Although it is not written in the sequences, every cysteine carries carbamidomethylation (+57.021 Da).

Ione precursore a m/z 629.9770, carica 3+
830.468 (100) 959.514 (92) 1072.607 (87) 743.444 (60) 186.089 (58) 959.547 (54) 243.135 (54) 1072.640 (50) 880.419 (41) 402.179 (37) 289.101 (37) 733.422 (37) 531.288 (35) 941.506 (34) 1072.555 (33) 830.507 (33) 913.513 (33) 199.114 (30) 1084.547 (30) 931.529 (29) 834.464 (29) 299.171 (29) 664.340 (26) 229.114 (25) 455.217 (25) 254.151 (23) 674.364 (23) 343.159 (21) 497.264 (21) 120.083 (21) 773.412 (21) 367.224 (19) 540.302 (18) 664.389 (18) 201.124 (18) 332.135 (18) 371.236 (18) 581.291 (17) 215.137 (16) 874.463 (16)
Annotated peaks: b3 402.179, b2 289.101, y7 733.422, y9-H2O 913.513, y9 931.529, y8 834.464
Shortlist:
  CQLPEDVDPTSVTSALR	90%
Chemical formula: C78H130N22O30S
Monoisotopic mass: 1886.9044 Da
Precursor mass error: +2.5 ppm
Intensity explained: 15%
Backbone bonds with an ion: 5 of 16
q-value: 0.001
From protein: Heat shock protein beta-7 (HSPB7, Q9UBY9)
Precursor neutral mass: 1886.909 Da

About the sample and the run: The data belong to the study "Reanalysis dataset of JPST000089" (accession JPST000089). Sample source (organism): Homo sapiens. Sample conditions: strain: TIG-120; material: dermal fibroblast cells. Proteins were subjected to digestion with trypsin. Data acquired on TripleTOF 5600.